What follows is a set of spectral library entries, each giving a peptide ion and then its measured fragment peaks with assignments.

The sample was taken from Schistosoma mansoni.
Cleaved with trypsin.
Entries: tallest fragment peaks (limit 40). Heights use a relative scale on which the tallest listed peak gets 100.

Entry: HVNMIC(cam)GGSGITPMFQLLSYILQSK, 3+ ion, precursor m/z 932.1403
(1013.416 100) [b10]; (475.286 76) [y4]; (504.226 73) [int. PMFQ]; (595.302 71) [b5]; (1227.554 70) [b12]
(838.464 70) [y7]; (1126.506 68) [b11]; (229.099 60) [int. PM]; (951.541 59) [y8]; (1209.550 59) [b12-H2O]
(234.144 53) [y2]; (499.296 47); (1064.629 46) [y9]; (751.432 45) [y6]; (482.214 45) [b4]
(755.332 42) [b6]; (1290.641 41); (237.134 41) [b2]; (209.139 41) [a2]; (345.176 39) [y3-NH3]
(364.187 38) [int. LSY]; (201.105 37) [int. PM-CO]; (888.523 37); (362.203 33) [y3]; (344.191 32) [y3-H2O]
(617.307 30) [int. PMFQL]; (376.167 30) [int. PMF]; (242.149 29) [int. QL]; (351.175 29) [b3]; (567.306 28) [a5]
(333.165 28) [b3-H2O]; (1015.437 26); (1569.842 26); (588.370 26) [y5]; (276.132 24) [int. FQ]
(1098.511 23) [a11]; (454.221 22) [a4]; (725.465 21); (956.398 19) [b9]; (869.370 18) [b8]
Assignment confidence: 0.99

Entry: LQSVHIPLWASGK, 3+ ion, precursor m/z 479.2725
(297.039 100); (110.071 44) [imm(H)]; (150.026 43); (758.420 33) [y7]; (129.102 24) [y1-H2O]
(548.283 22) [y5]; (120.081 21); (365.194 21); (159.091 20) [imm(W)]; (324.166 18) [int. SVH]
(291.166 18) [y3]; (175.119 17); (184.105 15); (734.384 14); (362.203 14) [y4]
(183.149 13); (435.198 12); (147.113 12) [y1]; (199.180 12); (131.118 12)
(565.309 11) [b5]; (223.155 11); (211.144 10); (136.076 10); (306.156 9) [int. SVH-H2O]
(204.134 9) [y2]; (710.368 9); (130.086 9) [y1-NH3]; (409.163 9); (407.204 8)
(251.150 8); (468.259 8) [int. PLWA]; (259.122 8); (241.122 7); (823.453 7)
(242.149 7) [b2]; (397.224 7) [int. PLW]; (201.122 7); (661.367 7) [y6]; (235.119 7)
Assignment confidence: 0.99